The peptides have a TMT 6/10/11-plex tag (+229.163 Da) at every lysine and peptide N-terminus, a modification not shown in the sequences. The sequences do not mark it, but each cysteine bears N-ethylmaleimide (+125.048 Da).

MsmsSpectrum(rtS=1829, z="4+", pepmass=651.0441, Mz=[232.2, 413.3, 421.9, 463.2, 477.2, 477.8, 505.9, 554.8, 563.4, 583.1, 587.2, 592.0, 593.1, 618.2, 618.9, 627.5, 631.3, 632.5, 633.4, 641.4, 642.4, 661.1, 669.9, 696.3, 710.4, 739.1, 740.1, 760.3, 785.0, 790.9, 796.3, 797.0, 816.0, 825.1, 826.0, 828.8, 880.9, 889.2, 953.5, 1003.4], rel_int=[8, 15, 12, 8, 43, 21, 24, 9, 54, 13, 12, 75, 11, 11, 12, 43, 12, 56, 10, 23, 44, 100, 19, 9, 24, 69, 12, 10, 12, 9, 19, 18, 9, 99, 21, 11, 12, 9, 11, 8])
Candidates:
1. HTCEQGDGVGPYGWEFHDGR - 0.99
Modified residues: only the fixed ones; Molecular formula: C111[13C]4H158N31[15N]O36S; Precursor error: +5.0 ppm; Explained intensity: 72%; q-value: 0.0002; Protein match: Mannosyl-oligosaccharide glucosidase (Mogs, Q80UM7); Residues: 134-153; Observed mass: 2600.147 Da; Residues whose order the peaks leave open: H1-C3, P11-Y12, F16-D18, G19-R20
Ion assignments: y11(2+) (661.1) | y15(2+) (825.1) | b8(2+) (592.0) | y13(2+) (739.1) | y10(2+) (632.5) | b7(2+) (563.4) | b5(2+) (477.2) | y12(2+) (710.4) | b6(2+) (505.9) | b9(2+) (641.4) | y14(2+) (796.3) | b10(2+) (669.9) | b4(2+) (413.3) | y5 (631.3) | b13(2+) (828.8) | b5 or y17(2+) (953.5) | y6 (760.3) | y15-18(2+) (816.0) | b12-18(2+) or b18(3+) (790.9) | y16(2+) (889.2) | b3 (696.3) | y8 (1003.4) | y2 (232.2)

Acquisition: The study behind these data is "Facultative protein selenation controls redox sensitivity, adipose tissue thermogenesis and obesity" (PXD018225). The sample under study is from Mus musculus. Proteins were proteolysed with trypsin. Acquisition details: instrument LTQ Orbitrap Velos, fragmentation CID. Fragment m/z values are accurate only to about 0.5.